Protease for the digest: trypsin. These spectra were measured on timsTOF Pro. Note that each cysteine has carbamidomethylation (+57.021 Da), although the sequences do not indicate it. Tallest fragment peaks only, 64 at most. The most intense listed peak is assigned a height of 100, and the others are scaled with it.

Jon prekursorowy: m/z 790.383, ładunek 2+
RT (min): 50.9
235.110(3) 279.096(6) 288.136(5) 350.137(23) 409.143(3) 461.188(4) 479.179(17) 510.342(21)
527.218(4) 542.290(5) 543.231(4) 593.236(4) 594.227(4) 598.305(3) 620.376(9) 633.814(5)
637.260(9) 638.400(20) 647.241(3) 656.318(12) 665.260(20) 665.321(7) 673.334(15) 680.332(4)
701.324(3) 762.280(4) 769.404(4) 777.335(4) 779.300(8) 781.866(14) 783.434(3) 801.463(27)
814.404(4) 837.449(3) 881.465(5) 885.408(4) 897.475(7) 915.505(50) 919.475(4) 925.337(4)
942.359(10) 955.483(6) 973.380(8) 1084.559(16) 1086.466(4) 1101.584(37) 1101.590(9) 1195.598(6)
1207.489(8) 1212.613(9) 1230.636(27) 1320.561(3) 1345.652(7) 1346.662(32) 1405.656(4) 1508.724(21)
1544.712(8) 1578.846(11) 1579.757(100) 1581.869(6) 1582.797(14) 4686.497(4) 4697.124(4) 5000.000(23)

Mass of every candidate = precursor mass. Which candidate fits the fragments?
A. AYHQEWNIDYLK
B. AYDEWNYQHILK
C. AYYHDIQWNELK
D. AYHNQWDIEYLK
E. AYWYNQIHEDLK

Choice B, AYDEWNYQHILK.

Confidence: secure
What each peak is: {"1579.757": "precursor", "915.505": "y7", "1101.584": "y8", "1230.636": "y9", "801.463": "y6", "350.137": "b3", "1508.724": "y11", "510.342": "y4", "665.260": "b5", "638.400": "y5", "479.179": "b4", "1084.559": "y8-NH3", "673.334": "y10++", "781.866": "precursor-NH3++", "942.359": "b7", "1212.613": "y9-H2O", "637.260": "a5", "1207.489": "b9", "779.300": "b6", "1345.652": "y10", "279.096": "int(YD)", "762.280": "b6-NH3", "593.236": "int(EWNY)", "925.337": "b7-NH3", "543.231": "int(NYQH)", "1320.561": "b10", "235.110": "b2", "647.241": "b5-H2O"}